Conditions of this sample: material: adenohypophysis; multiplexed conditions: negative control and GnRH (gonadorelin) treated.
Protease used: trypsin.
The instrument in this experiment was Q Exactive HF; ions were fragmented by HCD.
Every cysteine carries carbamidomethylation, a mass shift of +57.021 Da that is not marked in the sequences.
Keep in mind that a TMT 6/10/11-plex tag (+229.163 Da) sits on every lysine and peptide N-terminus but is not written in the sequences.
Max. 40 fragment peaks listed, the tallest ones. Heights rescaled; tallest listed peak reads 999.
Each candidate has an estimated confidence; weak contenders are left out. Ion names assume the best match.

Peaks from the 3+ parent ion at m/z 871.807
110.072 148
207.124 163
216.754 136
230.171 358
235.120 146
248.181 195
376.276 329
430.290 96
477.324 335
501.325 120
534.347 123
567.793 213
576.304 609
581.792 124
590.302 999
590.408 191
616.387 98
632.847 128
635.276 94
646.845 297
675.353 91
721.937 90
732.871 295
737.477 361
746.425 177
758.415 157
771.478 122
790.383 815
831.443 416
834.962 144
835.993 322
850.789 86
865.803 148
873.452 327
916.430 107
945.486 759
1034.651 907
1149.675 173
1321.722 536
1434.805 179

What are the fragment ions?
y1 +K 376.276
y2 +T 477.324
y3 +I 590.408
y4 +F 737.477
y7 +PSI 1034.651
y8 +D 1149.675
y10 +GD 1321.722
y11 +I 1434.805
y13(2+) +PH 834.962
b2 +SI 430.290
b3 +A 501.325
b7 831.443
b8 +N 945.486
b10(2+) +PH 590.302
b11(2+) +I 646.845
b12(2+) +G 675.353
b13(2+) +D 732.871
b14(2+) +D 790.383
b10-NH3(2+) 581.792
precursor-H2O(3+) 865.803
int PH-CO 207.124
int PH 235.120
int PHIGDD 635.276
H immonium 110.072
whole tag 230.171

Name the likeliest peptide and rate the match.
SIAGGTDNPHIGDDPSIFITK
Probability: 99%
Runners-up: none

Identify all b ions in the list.
b2, b3, b7, b8, b10, b11, b12, b13 and b14.

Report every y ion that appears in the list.
y1, y2, y3, y4, y7, y8, y10, y11 and y13.

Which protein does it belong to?
Disks large homolog 4 (Dlg4, P31016), residues 78 to 98.

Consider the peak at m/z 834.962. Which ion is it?
Assignment for m/z 834.962: y13(2+), i.e. the last 13 residues (PHIGDDPSIFITK), charge 2+.